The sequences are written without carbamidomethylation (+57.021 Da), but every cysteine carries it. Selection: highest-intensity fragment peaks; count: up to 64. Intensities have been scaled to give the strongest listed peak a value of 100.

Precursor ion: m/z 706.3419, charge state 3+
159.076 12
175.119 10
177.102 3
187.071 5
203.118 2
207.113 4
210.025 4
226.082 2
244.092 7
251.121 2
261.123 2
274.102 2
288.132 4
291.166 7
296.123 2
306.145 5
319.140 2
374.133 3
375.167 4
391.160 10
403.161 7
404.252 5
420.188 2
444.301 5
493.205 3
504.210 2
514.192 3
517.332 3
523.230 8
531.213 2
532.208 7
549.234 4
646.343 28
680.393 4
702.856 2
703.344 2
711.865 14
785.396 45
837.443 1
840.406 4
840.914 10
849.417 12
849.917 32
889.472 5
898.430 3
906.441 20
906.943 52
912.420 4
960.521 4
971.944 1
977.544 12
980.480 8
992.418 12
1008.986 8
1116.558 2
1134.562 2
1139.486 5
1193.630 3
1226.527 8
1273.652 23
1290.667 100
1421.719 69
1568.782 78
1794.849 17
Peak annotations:
m/z 175.12: y1 +R
m/z 444.30: y3 +LR
m/z 977.54: y8
m/z 1193.63: y10 +SE
m/z 1290.67: y11 +P
m/z 1421.72: y12 +M
m/z 1568.78: y13 +F
m/z 849.42: y14^2+ +E
m/z 906.44: y15^2+ +N
m/z 159.08: b2 +TG
m/z 306.15: b3 +F
m/z 420.19: b4 +N
m/z 549.23: b5 +E
m/z 971.94: b17^2+
m/z 960.52: y8-17
m/z 1273.65: y11-17
m/z 702.86: y12-17^2+
m/z 840.41: y14-18^2+
m/z 840.91: y14-17^2+
m/z 1794.85: y15-17
m/z 288.13: b3-18
m/z 403.16: b4-17
m/z 531.21: b5-18
m/z 532.21: b5-17
m/z 226.08: int. NE-18
m/z 244.09: int. NE
m/z 319.14: int. GFN
m/z 391.16: int. FNE
Leading candidate: TGFNEFMPSEAGYLELRR (prob. 99%)
Modified residues: none | Theoretical neutral mass: 2116.0048 Da | Precursor error: -0.4 ppm | Bond coverage: 10 of 17

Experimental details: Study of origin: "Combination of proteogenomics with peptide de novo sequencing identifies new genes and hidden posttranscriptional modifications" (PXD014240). Sample from Sordaria macrospora. Conditions of this sample: strain: R19027 (wild type); genotype: wild type; genome: PRJNA391581; material: mycelium; time: 7 days; medium: BMM liquid medium; method: trypsin digestion, pH 8. The enzyme used for digestion was trypsin.